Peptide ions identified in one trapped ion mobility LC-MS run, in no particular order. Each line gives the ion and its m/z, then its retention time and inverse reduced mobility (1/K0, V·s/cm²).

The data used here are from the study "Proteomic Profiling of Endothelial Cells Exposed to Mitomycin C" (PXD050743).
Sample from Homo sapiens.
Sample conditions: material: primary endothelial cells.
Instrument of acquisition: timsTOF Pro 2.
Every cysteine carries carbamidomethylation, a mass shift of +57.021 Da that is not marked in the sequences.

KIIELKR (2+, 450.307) RT 9.8 min; 1/K0 = 0.817
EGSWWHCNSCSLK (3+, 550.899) RT 22.3 min; 1/K0 = 0.802
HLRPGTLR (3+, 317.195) RT 7.3 min; 1/K0 = 0.702
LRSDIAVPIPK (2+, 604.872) RT 29.1 min; 1/K0 = 0.965
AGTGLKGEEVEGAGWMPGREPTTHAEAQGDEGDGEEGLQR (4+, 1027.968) RT 25.7 min; 1/K0 = 1.141
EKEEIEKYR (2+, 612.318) RT 7.2 min; 1/K0 = 0.939
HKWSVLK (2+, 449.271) RT 11.3 min; 1/K0 = 0.821
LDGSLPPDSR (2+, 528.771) RT 13.1 min; 1/K0 = 0.859
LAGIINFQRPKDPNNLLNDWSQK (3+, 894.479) RT 47.8 min; 1/K0 = 1.041
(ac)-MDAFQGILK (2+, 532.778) RT 57.5 min; 1/K0 = 0.868
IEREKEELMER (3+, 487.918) RT 9.4 min; 1/K0 = 0.784
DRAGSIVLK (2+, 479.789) RT 13.3 min; 1/K0 = 0.841
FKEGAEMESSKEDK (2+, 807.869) RT 7.2 min; 1/K0 = 1.120
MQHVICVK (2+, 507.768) RT 12.0 min; 1/K0 = 0.879
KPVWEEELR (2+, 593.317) RT 23.4 min; 1/K0 = 0.925
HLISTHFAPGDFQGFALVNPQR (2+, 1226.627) RT 49.4 min; 1/K0 = 1.325
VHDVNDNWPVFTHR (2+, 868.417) RT 27.2 min; 1/K0 = 1.101
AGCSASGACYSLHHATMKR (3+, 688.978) RT 9.6 min; 1/K0 = 0.949
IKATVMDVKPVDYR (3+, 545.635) RT 23.0 min; 1/K0 = 0.859
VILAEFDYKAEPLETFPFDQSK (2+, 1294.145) RT 56.6 min; 1/K0 = 1.409
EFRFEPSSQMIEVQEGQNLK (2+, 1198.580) RT 39.9 min; 1/K0 = 1.268
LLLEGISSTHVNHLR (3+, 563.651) RT 29.2 min; 1/K0 = 0.869
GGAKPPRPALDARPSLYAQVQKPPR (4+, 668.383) RT 20.9 min; 1/K0 = 0.976
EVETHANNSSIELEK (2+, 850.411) RT 13.3 min; 1/K0 = 1.076
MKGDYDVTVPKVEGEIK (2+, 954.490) RT 26.6 min; 1/K0 = 1.193
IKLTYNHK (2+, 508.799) RT 9.0 min; 1/K0 = 0.878
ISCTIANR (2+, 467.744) RT 10.0 min; 1/K0 = 0.796
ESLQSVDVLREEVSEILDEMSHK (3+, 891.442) RT 62.0 min; 1/K0 = 1.116
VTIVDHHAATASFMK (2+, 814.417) RT 20.2 min; 1/K0 = 1.114
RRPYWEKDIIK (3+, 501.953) RT 15.9 min; 1/K0 = 0.797
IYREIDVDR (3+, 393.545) RT 13.8 min; 1/K0 = 0.755